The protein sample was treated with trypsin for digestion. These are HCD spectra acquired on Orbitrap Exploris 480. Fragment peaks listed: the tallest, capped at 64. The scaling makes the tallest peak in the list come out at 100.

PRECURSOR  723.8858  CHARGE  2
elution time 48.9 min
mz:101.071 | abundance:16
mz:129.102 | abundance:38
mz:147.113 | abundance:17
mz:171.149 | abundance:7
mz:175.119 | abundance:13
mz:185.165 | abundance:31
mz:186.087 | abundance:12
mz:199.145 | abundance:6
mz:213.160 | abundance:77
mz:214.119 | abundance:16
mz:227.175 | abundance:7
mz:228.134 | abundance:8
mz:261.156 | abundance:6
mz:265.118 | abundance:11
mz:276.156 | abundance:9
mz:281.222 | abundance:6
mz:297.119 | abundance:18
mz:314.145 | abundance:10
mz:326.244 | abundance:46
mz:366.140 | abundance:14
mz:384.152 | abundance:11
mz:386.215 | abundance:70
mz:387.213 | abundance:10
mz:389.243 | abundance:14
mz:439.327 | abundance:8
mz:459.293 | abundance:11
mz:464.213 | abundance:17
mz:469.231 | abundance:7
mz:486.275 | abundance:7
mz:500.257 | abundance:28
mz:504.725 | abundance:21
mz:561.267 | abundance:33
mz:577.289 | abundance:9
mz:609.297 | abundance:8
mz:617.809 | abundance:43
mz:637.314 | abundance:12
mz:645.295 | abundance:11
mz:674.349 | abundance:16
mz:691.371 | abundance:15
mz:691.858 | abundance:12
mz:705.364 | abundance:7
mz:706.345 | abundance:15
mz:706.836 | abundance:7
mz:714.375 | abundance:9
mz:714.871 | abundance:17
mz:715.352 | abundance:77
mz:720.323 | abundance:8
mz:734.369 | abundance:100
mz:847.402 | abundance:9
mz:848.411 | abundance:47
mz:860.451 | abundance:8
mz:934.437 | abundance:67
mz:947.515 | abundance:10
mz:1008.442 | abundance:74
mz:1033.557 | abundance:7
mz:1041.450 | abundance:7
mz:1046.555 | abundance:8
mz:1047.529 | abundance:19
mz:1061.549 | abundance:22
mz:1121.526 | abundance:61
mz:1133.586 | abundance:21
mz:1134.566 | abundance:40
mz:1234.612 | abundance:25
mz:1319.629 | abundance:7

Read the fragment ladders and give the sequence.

For precursor m/z 723.8858 and charge 2+: neutral mass 1445.757 Da.

y series from the C-terminal end, starting value H2O + H+ (19.018):
y1 175.119: +156.101 = R
y? 386.215: +211.096 = possibly N + P
y? 500.257: +114.042 = N
y? 637.314: +137.057 = H
y? 734.369: +97.055 = P
y? 848.411: +114.042 = N
y? 1008.442: +160.031 = C(+57.02)
y? 1121.526: +113.084 = L/I
y? 1234.612: +113.086 = L/I
Spacing between the final y ion and MH+: 212.15 = possibly L/I + V

b ions in order from the N-terminus, measured from a proton (1.007):
b2 213.160: +212.153 = possibly L/I + V
b3 326.244: +113.084 = L/I
b4 439.327: +113.083 = L/I
b? 947.515: +508.188 = an unassigned stretch
b? 1061.549: +114.034 = N

Sequence with mass gaps: [212.153]LLC[Carbamidomethyl]NPHN[211.096]R. Mass does not tell L from I, so L stands for either.

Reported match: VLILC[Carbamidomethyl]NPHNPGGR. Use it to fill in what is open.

VL accounts for the 212.153 gap (calc. 212.152).
PGG accounts for the 211.096 gap (calc. 211.096).
The peptide's calculated mass is 1445.756 Da.

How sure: 99%
Marked peaks: 175.119 (y1), 185.165 (a2), 213.160 (b2), 227.175 (internal-LI), 326.244 (b3), 386.215 (y4), 439.327 (b4), 500.257 (y5), 504.725 (y9++), 561.267 (y10++), 609.297 (y11-NH3++), 617.809 (y11++), 637.314 (y6), 674.349 (y12++), 734.369 (y7), 848.411 (y8), 947.515 (b8), 1008.442 (y9), 1033.557 (a9), 1061.549 (b9), 1121.526 (y10), 1234.612 (y11)
Likely co-fragmented peptide: QGQSISDEDVIEK, charge 2, m/z 724.35; its peaks: 147.113 (y1), 186.087 (b2), 276.156 (y2), 314.145 (b3), 847.402 (y7), 934.437 (y8), 1319.629 (y12)